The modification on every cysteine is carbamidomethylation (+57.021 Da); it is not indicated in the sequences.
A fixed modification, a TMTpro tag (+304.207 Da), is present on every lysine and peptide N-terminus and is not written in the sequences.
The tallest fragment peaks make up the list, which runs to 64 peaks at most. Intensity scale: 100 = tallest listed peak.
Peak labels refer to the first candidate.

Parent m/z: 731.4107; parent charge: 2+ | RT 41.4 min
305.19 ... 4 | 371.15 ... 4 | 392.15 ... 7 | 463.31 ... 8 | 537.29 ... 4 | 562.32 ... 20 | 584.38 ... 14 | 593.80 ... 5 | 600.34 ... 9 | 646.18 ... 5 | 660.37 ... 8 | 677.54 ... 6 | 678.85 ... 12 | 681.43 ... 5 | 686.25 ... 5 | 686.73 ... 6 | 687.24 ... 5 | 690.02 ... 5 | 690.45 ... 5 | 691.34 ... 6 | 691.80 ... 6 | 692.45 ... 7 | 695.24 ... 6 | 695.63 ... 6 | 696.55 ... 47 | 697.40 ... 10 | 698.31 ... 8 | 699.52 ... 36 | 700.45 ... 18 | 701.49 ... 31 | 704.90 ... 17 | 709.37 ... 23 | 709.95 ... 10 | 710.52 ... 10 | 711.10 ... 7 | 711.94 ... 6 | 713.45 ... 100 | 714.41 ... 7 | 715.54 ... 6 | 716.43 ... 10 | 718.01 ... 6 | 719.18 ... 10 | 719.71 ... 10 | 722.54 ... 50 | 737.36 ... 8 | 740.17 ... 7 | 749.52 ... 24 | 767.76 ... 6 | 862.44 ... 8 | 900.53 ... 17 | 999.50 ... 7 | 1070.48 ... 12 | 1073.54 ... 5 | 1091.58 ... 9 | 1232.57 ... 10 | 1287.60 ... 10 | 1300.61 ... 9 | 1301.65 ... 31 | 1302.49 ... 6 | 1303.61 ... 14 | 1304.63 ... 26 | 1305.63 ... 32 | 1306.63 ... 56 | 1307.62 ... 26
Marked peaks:
- 371.15: y3
- 392.15: b1
- 463.31: b2
- 562.32: b3
- 600.34: y6
- 722.54: precursor-H2O++
- 737.36: y7
- 862.44: b5
- 900.53: y8
- 999.50: y9
- 1070.48: y10
- 1073.54: b8-H2O
- 1091.58: b8
- 1287.60: b10
Peptide candidates:
1. SAVYHGATPVR, probability 99%
Intensity explained: 19% | Species: Streptomyces formicae | Neutral mass: 1460.807 Da | Residues whose order the peaks leave open: G6-T8, P9-V10

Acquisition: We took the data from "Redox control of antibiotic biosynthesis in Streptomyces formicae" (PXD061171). In terms of species, the sample is from Streptomyces formicae. Experimental condition: material: whole-cell biomass; medium: SFM agar; time: 5 days growth. The proteins underwent trypsin digestion. Precursors were fragmented using CID; instrument: Orbitrap Eclipse. Expect fragment mass errors of up to 0.5 m/z.